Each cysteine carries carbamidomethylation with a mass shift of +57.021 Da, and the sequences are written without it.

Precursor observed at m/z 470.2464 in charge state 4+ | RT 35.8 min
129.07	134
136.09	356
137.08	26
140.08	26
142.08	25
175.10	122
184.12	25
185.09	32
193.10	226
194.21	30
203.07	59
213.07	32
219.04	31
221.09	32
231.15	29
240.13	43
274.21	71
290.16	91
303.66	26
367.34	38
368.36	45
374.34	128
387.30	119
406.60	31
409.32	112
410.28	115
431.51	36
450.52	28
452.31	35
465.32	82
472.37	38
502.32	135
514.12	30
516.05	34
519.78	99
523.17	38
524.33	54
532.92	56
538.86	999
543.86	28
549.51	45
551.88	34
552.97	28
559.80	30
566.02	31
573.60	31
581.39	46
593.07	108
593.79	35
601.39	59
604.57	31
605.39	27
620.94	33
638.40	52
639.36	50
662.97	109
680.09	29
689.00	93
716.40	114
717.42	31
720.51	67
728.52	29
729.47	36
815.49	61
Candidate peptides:
- TEKTEQAM(+15.99)KVDVDLVR (prob. 99%)
Modifications: oxidation on M8; Chemical formula: C78H136N22O29S; Theoretical neutral mass: 1876.9564 Da; Share of listed intensity explained: 21%; Bond coverage: 11 of 15; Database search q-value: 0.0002
Interpreted peaks:
  502.32 y4
  175.10 y1
  387.30 y3
  716.40 y6
  593.07 y15 3+
  689.00 b12 2+
  274.21 y2
  815.49 y7
  601.39 y5
  581.39 y10 2+
  472.37 y8 2+
  213.07 b2-H2O
  231.15 b2

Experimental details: The study covers Rhizobium sp. Leaf68 and Sphingomonas sp. Leaf257. Digestion enzyme: trypsin. Instrument and fragmentation method: Orbitrap Fusion, HCD. MS2 resolution: low (0.5 m/z tolerance).